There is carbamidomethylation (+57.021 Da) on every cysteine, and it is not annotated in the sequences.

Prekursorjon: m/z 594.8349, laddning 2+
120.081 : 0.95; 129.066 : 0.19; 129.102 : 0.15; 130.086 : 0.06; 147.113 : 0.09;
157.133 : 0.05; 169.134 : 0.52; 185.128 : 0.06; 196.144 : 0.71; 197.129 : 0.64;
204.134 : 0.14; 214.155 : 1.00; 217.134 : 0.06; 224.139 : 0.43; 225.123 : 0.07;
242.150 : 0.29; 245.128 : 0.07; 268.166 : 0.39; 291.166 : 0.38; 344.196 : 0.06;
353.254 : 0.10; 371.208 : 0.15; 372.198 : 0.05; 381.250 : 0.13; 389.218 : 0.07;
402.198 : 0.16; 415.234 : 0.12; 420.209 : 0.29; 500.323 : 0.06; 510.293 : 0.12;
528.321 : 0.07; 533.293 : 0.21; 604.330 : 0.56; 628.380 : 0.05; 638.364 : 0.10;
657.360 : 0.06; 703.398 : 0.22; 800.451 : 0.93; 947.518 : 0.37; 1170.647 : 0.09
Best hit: QIFPVAIESGK [secure]
PTMs: none
Molecular formula: C55H89N13O16
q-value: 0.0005
Neutral mass: 1187.655 Da
Order taken from the database: Q1-I2
Marked peaks:
120.081 : 0.95 immonium F; 129.066 : 0.19 n/a; 129.102 : 0.15 y1-H2O; 130.086 : 0.06 y1-NH3; 147.113 : 0.09 y1;
157.133 : 0.05 int AI-CO; 169.134 : 0.52 int PV-CO; 185.128 : 0.06 int AI; 196.144 : 0.71 n/a; 197.129 : 0.64 int PV;
204.134 : 0.14 y2; 214.155 : 1.00 a2; 217.134 : 0.06 int FP-CO; 224.139 : 0.43 b2-H2O; 225.123 : 0.07 b2-NH3;
242.150 : 0.29 b2; 245.128 : 0.07 int FP; 268.166 : 0.39 int PVA; 291.166 : 0.38 y3; 344.196 : 0.06 int FPV;
353.254 : 0.10 n/a; 371.208 : 0.15 b3-H2O; 372.198 : 0.05 n/a; 381.250 : 0.13 int PVAI; 389.218 : 0.07 b3;
402.198 : 0.16 y4-H2O; 415.234 : 0.12 int FPVA; 420.209 : 0.29 y4; 500.323 : 0.06 n/a; 510.293 : 0.12 int PVAIE;
528.321 : 0.07 n/a; 533.293 : 0.21 y5; 604.330 : 0.56 y6; 628.380 : 0.05 n/a; 638.364 : 0.10 b6-H2O;
657.360 : 0.06 n/a; 703.398 : 0.22 y7; 800.451 : 0.93 y8; 947.518 : 0.37 y9; 1170.647 : 0.09 n/a

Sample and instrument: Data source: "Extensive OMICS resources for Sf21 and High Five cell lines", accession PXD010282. Species listed for the study: Spodoptera frugiperda and Trichoplusia ni. The sample: strain: Sf21; material: cells; extract: tryptic peptides, high pH reversed-phase prefractionated; method: MaxQuant Andromeda peak list, HCD FTMS. The proteins were cleaved with trypsin. The peak lists were processed by MaxQuant, which moves fragments of known charge to their 1+ m/z.